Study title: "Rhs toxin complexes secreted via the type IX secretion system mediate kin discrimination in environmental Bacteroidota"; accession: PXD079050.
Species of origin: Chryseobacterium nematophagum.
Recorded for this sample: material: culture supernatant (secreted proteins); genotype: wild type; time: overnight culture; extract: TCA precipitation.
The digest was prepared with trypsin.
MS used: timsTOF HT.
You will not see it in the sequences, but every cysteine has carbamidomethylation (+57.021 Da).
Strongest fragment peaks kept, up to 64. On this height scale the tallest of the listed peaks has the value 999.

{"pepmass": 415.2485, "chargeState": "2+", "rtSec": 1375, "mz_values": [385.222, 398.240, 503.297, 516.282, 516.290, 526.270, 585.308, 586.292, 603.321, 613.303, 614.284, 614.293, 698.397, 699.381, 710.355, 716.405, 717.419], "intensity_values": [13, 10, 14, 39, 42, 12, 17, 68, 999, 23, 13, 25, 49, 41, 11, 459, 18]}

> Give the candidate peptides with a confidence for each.
ILSNLNR
P(correct): 0.99

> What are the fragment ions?
- y_3-17, 385.222
- y_4, 516.290
- y_5-18, 585.308
- y_5-17, 586.292
- y_5, 603.321
- y_6-18, 698.397
- y_6-17, 699.381
- y_6, 716.405

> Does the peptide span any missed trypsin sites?
No, none.

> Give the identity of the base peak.
Peak at m/z 603.321, assigned y_5: the last 5 residues (SNLNR), charge 1+.

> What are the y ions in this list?
y4, y5 and y6.

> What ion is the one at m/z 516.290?
Ion y_4 is the peak at m/z 516.290: the last 4 residues (NLNR), charge 1+.